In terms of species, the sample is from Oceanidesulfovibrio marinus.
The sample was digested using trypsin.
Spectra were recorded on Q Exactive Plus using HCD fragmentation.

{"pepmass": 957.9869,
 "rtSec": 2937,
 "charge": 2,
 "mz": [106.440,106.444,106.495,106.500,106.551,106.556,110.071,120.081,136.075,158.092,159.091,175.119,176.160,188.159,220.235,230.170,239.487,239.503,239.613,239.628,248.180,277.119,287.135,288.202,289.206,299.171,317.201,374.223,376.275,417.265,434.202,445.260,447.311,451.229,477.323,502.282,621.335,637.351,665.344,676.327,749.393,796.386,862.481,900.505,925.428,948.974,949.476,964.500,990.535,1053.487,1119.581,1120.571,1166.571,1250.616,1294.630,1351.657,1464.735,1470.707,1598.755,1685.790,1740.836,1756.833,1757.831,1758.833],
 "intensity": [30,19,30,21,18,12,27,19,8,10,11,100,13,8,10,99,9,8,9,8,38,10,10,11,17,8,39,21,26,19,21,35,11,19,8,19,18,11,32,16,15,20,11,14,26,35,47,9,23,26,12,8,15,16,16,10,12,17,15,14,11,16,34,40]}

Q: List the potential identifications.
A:
  [TMT6plex]-SGAGYMEQLQGIFER | 99%

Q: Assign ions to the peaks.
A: {"175.12": "y1", "230.17": "cleaved tag", "949.48": "precursor-NH3^2", "317.20": "b1", "948.97": "precursor-H2O^2", "445.26": "b3", "665.34": "b5", "925.43": "b7", "1053.49": "b8", "990.54": "y8", "434.20": "y3-NH3", "374.22": "b2", "796.39": "b6", "417.27": "a3", "502.28": "b4", "120.08": "immonium F", "451.23": "y3", "621.34": "y5", "1470.71": "y12", "289.21": "a1", "1250.62": "y10", "1294.63": "b10", "1598.76": "y14", "749.39": "y6", "1166.57": "b9", "1464.74": "b12", "1119.58": "y9", "637.35": "a5", "862.48": "y7", "1740.84": "b14", "1351.66": "b11", "277.12": "FE internal", "158.09": "y1-NH3", "287.14": "y2-NH3", "299.17": "LQG internal", "136.08": "immonium Y"}

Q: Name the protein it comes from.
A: 2,3-bisphosphoglycerate-independent phosphoglycerate mutase (gpmI, A0ABX6NBA1), residues 161 to 175.

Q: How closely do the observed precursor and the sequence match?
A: Referenced to the computed m/z of 957.9827, the error is +4.4 ppm.

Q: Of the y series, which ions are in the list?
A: y1, y3, y5, y6, y7, y8, y9, y10, y12 and y14.